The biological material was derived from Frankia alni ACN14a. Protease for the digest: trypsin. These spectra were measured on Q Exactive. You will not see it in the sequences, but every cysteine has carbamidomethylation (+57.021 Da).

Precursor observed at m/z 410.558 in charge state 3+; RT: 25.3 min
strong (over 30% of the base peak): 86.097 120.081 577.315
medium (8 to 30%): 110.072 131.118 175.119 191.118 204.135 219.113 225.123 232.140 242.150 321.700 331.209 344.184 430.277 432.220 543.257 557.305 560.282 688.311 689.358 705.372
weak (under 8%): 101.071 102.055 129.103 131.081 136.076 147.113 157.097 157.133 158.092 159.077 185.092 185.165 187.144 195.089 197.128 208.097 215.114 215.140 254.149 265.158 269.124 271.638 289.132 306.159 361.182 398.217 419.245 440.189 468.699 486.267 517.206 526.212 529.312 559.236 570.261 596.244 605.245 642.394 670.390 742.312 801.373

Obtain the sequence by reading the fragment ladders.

The precursor ion (m/z 410.558, charge 3+) has a neutral mass of 1228.652 Da.

y series | from C-terminus | start H2O + H+ (19.018):
y1 175.119: +156.101 = R
y2 232.140: +57.021 = G
y3 361.182: +129.042 = E
y4 432.220: +71.038 = A
y5 560.282: +128.062 = Q
Interval from the last y ion to the full peptide (MH+): 669.38 = residues not identified by this step

b ladder as read from the N-terminus, with a proton (1.007) as the base:
b2 215.140: +214.133 = possibly L/I + T (order not shown)
b4 486.267: +271.127 = possibly D + R (order not shown)
b5 557.305: +71.038 = A
b6 670.390: +113.085 = L/I

So far the sequence reads (214.133 Da)(271.127 Da)ALQAEGR, with masses in place of the unread parts. I and L are not distinguished.

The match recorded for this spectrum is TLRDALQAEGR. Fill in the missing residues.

TL accounts for the 214.133 gap (calc. 214.132).
RD accounts for the 271.127 gap (calc. 271.128).
The peptide's calculated mass is 1228.652 Da.

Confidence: 99%
What each peak is:
86.097: imm(L/I)
101.071: imm(Q)
102.055: imm(E)
158.092: y1-NH3
175.119: y1
187.144: a2
197.128: b2-H2O
215.114: y2-NH3
215.140: b2
232.140: y2
271.638: y5-H2O(2+)
361.182: y3
432.220: y4
486.267: b4
529.312: a5
543.257: y5-NH3
557.305: b5
560.282: y5
642.394: a6
670.390: b6